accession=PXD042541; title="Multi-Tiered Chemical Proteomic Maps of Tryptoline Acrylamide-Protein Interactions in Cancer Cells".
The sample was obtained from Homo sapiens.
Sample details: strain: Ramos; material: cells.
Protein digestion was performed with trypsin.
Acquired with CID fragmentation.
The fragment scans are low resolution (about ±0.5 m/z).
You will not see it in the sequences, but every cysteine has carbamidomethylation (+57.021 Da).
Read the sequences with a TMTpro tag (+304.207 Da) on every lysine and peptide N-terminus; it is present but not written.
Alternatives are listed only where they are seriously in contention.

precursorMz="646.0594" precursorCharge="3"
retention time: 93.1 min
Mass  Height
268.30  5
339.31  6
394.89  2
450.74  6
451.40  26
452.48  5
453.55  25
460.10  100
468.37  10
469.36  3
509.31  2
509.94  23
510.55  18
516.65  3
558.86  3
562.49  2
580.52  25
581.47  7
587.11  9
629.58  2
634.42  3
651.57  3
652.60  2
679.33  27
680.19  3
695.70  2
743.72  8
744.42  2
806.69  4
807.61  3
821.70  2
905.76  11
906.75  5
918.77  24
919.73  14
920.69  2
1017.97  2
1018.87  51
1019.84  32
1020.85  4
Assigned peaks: 451.40: y1 +K, 806.69: y4 +NLQ, 1018.87: y6 +VI, 918.77: b5, 460.10: b5^2, 679.33: b9^2, 452.48: y1+i, 1019.84: y6+i
Proposed peptide: ELELEVINLQK [99%]
Modifications: only the fixed ones | Monoisotopic mass: 1935.1538 Da | Mass error: +1.3 ppm | Intensity explained: 56% | Bond coverage: 4 of 10 | Source protein: Chromosome-associated kinesin KIF4A (KIF4A, O95239) | Residues: 563-573 | Organism: Homo sapiens | Residues the ladder does not order: E1-E5, V6-I7, N8-L9